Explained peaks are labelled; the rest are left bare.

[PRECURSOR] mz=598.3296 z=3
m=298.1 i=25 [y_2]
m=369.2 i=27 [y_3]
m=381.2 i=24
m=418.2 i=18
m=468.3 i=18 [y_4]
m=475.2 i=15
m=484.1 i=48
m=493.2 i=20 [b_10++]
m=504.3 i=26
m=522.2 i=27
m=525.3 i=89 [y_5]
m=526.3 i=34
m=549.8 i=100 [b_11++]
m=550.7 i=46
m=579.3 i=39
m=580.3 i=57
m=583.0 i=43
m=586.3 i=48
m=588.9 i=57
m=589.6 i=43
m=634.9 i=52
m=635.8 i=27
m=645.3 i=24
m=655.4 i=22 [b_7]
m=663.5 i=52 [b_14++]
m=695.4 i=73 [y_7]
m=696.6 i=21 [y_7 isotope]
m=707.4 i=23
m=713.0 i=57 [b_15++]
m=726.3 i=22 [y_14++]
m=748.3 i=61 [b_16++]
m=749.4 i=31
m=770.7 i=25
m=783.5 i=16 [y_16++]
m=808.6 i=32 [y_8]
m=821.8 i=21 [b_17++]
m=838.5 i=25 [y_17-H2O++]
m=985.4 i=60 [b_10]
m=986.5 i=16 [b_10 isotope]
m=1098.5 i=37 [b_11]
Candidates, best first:
- VQGGALEDSQLVAGVAFK(+4.03) (99%)
Elemental formula: C79H125[2H]4N21O26
Error: +0.1 ppm
Explained intensity: 53%
Neutral mass: 1791.967 Da
Order not shown by the fragments: V1-Q2, A5-E7, D8-Q10, V12-A13

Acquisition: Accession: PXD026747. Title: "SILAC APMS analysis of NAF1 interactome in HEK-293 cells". The sample derives from Homo sapiens. Enzyme: trypsin. Data acquired on LTQ Orbitrap Elite. Expect fragment mass errors of up to 0.5 m/z.